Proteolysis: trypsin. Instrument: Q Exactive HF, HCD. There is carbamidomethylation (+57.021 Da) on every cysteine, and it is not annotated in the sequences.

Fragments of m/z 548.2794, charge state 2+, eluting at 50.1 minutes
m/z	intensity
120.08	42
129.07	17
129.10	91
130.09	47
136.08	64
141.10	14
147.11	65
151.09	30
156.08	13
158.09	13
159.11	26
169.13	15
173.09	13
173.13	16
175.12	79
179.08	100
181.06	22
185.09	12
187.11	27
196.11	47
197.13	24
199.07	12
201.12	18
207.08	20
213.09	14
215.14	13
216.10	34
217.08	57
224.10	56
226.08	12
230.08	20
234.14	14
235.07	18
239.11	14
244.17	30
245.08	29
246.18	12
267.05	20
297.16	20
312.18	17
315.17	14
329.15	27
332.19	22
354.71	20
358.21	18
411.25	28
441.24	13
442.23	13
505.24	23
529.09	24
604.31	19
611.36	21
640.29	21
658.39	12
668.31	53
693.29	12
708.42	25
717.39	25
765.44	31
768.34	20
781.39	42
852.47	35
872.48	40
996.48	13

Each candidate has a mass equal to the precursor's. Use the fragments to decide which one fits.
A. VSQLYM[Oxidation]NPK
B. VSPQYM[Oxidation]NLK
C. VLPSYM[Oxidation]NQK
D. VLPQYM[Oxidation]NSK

A; VSQLYM[Oxidation]NPK.

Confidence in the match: 99%
Peaks accounted for: y1+ (147.11) | y2+ (244.17) | y3+ (358.21) | y4+ (505.24) | y5+ (668.31) | y6+ (781.39) | y8+ (996.48) | b2+ (187.11) | b3+ (315.17) | y1-H2O+ (129.10) | y1-NH3+ (130.09) | y4-CH4SO+ (441.24) | y5-CH4SO+ (604.31) | y6-CH4SO+ (717.39) | b3-H2O+ (297.16) | a2+ (159.11) | immonium Y (136.08)